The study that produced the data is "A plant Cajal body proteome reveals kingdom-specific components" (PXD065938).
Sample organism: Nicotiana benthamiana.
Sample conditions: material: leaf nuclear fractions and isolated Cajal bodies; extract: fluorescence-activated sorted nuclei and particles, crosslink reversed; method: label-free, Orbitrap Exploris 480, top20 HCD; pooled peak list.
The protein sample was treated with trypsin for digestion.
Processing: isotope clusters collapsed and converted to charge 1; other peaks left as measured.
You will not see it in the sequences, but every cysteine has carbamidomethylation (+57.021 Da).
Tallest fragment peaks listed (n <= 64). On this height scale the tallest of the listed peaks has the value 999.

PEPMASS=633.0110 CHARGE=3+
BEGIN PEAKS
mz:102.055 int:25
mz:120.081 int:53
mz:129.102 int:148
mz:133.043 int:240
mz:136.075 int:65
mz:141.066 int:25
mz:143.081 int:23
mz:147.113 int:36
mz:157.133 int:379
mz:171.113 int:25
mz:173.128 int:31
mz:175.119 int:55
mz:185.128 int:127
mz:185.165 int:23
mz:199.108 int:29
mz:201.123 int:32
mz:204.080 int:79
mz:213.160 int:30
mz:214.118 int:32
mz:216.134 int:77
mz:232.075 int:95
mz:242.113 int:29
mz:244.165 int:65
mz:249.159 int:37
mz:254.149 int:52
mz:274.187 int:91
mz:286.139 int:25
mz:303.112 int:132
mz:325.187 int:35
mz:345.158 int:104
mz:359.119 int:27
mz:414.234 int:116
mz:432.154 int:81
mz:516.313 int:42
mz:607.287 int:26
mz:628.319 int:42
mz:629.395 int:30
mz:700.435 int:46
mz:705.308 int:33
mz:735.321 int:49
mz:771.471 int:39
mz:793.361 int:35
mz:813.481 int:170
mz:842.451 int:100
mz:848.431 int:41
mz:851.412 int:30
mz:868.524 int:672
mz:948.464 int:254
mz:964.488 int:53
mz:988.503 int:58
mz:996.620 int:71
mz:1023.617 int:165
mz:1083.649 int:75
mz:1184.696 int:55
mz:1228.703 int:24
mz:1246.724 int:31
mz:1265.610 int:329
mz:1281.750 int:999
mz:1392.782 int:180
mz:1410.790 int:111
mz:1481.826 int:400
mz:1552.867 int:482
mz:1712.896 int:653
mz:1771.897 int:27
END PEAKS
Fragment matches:
y1 +R: 175.119
y2 +V: 274.187
y4 +LE: 516.313
y5 +L: 629.395
y6 +A: 700.435
y7 +A: 771.471
y8 +P: 868.524
y9 +K: 996.620
y10 +S: 1083.649
y11 +T: 1184.696
y12 +P: 1281.750
y13 +E: 1410.790
y14 +A: 1481.826
y15 +A: 1552.867
y16 +C: 1712.896
b2 +AL: 185.128
b3 +C: 345.158
y13-H2O: 1392.782
y16-NH3^2: 848.431
a2: 157.133
internal AA: 143.081
internal PT-CO: 171.113
internal PT: 199.108
internal CA-CO: 204.080
internal SK: 216.134
internal CA: 232.075
internal PTS: 286.139
internal CAA: 303.112
internal PTSK: 414.234
internal CAAE: 432.154
Imm-E: 102.055
Imm-C(cam): 133.043
ID: ALCAAEPTSKPAALLEVR, high
Modified residues: only the fixed ones
Calculated monoisotopic mass: 1896.0139 Da
Precursor error: -1.4 ppm
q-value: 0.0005
Protein: Nuclear pore complex protein Nup136b (NbNup136b, W6JLY3)